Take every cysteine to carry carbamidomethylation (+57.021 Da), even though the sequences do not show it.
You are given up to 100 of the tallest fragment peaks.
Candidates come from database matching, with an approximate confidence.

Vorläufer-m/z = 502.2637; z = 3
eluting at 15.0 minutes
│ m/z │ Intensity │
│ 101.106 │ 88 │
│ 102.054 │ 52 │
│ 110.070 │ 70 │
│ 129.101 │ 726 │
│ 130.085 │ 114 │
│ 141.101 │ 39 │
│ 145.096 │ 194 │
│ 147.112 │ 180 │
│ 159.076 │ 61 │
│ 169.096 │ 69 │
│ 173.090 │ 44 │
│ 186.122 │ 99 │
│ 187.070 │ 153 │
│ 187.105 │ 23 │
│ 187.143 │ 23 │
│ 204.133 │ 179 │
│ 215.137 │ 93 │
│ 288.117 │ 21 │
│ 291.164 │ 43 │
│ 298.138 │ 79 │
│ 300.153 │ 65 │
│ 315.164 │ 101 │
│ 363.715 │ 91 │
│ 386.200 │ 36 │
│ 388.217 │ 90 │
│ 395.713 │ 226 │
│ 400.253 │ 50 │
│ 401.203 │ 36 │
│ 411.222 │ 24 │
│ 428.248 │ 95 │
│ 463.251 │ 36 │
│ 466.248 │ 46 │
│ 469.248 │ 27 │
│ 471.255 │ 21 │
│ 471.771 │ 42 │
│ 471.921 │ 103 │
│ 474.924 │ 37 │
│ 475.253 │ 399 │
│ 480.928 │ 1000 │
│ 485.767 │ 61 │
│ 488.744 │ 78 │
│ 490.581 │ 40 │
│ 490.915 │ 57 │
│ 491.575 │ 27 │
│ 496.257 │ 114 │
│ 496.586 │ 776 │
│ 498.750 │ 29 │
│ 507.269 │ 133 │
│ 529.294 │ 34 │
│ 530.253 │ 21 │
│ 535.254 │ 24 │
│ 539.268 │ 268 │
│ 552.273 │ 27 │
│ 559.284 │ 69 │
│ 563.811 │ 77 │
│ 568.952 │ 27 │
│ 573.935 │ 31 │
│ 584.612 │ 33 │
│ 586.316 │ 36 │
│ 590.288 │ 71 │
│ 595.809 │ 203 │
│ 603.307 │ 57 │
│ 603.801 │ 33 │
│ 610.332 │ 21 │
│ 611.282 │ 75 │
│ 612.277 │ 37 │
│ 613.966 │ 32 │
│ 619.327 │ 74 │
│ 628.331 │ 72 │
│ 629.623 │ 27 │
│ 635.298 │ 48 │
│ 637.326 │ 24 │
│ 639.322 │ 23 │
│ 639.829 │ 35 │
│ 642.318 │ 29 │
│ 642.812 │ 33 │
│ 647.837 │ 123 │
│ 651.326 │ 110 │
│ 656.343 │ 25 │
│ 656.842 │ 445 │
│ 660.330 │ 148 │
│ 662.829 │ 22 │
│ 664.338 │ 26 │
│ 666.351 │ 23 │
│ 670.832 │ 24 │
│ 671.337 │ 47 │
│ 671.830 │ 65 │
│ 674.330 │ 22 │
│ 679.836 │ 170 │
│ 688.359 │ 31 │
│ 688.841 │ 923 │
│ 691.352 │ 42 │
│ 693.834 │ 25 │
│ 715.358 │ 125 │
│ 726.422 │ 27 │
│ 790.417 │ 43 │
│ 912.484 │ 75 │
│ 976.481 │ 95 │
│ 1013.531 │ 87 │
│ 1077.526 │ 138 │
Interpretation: KGEITGEVRM(ox)PSGK
Est. probability: 0.50
Other candidates: KGELTGEVRM(ox)PSGK, 0.50
Measured neutral mass: 1503.769 Da
Annotated peaks for the first candidate:
- y1, 147.112
- y2, 204.133
- y3, 291.164
- y4, 388.217
- y5, 535.254
- y6, 691.352
- y7, 790.417
- y7++, 395.713
- y9, 976.481
- y9++, 488.744
- y10, 1077.526
- y10++, 539.268
- y11++, 595.809
- y12++, 660.330
- y13++, 688.841
- b2, 186.122
- b3, 315.164
- b4, 428.248
- b5, 529.294
- b6, 586.316
- b7, 715.358
- b9++, 485.767
- b10++, 559.284
- b12++, 651.326
- b13++, 679.836
- y1-H2O, 129.101
- y1-NH3, 130.085
- y2-NH3, 187.105
- y5-CH4SO, 471.255
- y6-NH3, 674.330
- y7-CH4SO, 726.422
- y7-CH4SO++, 363.715
- y9-CH4SO, 912.484
- y10-CH4SO, 1013.531
- y10-CH4SO++, 507.269
- y11-CH4SO++, 563.811
- y12-CH4SO++, 628.331
- y13-CH4SO++, 656.842
- b2-NH3, 169.096
- b3-NH3, 298.138
- b4-NH3, 411.222
- b12-H2O++, 642.318
- b12-NH3++, 642.812
- b13-H2O++, 670.832
- a1, 101.106
- a4, 400.253
- precursor-CH4SO+++, 480.928
- precursor-H2O+++, 496.257
- precursor-NH3+++, 496.586
- int TG, 159.076
- int GE, 187.070
- int IT-CO, 187.143
- int IT, 215.137
- int TGE, 288.117
- int GEI, 300.153
- int GEIT, 401.203
- imm. E, 102.054

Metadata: Source organism: Homo sapiens. Proteolysis: trypsin. Peptide fragmentation: HCD.